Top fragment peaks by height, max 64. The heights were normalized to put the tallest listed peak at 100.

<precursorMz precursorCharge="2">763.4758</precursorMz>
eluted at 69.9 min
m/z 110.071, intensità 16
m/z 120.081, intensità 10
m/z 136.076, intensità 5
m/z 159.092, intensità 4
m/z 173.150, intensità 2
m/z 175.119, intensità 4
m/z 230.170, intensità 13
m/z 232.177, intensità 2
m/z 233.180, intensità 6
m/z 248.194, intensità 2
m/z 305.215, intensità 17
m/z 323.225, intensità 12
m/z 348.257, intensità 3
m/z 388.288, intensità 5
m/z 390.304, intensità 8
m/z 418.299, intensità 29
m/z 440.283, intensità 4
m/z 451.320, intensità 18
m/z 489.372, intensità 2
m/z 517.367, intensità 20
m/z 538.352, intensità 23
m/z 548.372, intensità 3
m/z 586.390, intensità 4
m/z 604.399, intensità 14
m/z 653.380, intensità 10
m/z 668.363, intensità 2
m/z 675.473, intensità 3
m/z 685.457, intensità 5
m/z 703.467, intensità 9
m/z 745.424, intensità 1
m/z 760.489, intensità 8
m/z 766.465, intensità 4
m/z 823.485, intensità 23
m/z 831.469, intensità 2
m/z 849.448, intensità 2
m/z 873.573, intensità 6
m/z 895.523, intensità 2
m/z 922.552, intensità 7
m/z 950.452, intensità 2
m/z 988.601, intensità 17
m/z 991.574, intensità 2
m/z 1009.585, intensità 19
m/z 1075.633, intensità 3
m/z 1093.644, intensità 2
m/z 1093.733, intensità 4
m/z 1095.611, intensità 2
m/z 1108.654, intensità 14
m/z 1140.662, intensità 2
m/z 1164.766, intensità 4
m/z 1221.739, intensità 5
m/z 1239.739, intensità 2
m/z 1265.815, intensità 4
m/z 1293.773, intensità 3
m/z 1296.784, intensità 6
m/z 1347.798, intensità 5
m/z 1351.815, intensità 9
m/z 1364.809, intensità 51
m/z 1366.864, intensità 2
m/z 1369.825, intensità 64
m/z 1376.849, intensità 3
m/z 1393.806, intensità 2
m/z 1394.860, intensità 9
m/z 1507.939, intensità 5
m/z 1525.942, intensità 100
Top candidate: (tmtpro)-LVSVGLDSK(tmtpro), firm, 99%
Modifications: a TMTpro tag on the N-terminus and a TMTpro tag on K9 | Chemical formula: C56[13C]14H122N12[15N]4O20 | Theoretical neutral mass: 1524.9372 Da | Explained intensity: 56% | Order not fixed by the main ion series: none
Ions assigned: 451.320 [y1] | 538.352 [y2] | 653.380 [y3] | 766.465 [y4] | 823.485 [y5] | 922.552 [y6] | 1009.585 [y7] | 1108.654 [y8] | 418.299 [b1] | 517.367 [b2] | 604.399 [b3] | 703.467 [b4] | 760.489 [b5] | 873.573 [b6] | 988.601 [b7] | 1075.633 [b8] | 991.574 [y7-H2O] | 586.390 [b3-H2O] | 685.457 [b4-H2O] | 390.304 [a1] | 489.372 [a2] | 675.473 [a4] | 1525.942 [precursor] | 305.215 [whole tag]

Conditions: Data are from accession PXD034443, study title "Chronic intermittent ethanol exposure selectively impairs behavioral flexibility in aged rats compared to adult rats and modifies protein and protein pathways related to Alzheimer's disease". Origin (species): Rattus norvegicus. Sample details: material: hippocampus; time: young adult (8 weeks old at start); tmt mix: ethanol gavage and water gavage rats; fraction: 13. The enzyme used for digestion was trypsin. Mass spectrometer used: Q Exactive HF.